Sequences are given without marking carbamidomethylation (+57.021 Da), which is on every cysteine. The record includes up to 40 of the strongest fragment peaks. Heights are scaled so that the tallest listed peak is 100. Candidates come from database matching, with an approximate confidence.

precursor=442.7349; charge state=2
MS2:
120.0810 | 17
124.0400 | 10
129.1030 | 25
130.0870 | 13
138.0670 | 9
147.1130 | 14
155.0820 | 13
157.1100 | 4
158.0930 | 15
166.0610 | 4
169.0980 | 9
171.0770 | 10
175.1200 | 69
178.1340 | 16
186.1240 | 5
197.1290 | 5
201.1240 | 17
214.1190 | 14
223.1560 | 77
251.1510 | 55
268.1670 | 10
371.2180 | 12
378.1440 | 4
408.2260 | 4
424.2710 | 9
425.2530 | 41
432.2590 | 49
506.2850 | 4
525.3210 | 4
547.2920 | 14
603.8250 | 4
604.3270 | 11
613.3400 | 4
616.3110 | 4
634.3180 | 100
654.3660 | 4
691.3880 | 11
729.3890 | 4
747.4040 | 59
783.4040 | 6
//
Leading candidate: HLSDLSGR [99%]
Modified residues: none
Calculated monoisotopic mass: 883.4512 Da
Precursor mass error: +4.6 ppm
Matched intensity: 62%
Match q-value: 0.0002
Measured neutral mass: 883.455 Da
Residues the ladder does not order: L5-G7
Assignments:
  157.1100 y1-H2O
  158.0930 y1-NH3
  175.1200 y1
  201.1240 internal-LS
  223.1560 a2
  251.1510 b2
  432.2590 y4
  547.2920 y5
  616.3110 y6-H2O
  634.3180 y6
  729.3890 y7-H2O
  747.4040 y7

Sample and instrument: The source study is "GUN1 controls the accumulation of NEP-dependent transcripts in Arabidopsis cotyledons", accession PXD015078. The sample comes from Arabidopsis thaliana. Protease for the digest: trypsin. Recorded on Q Exactive.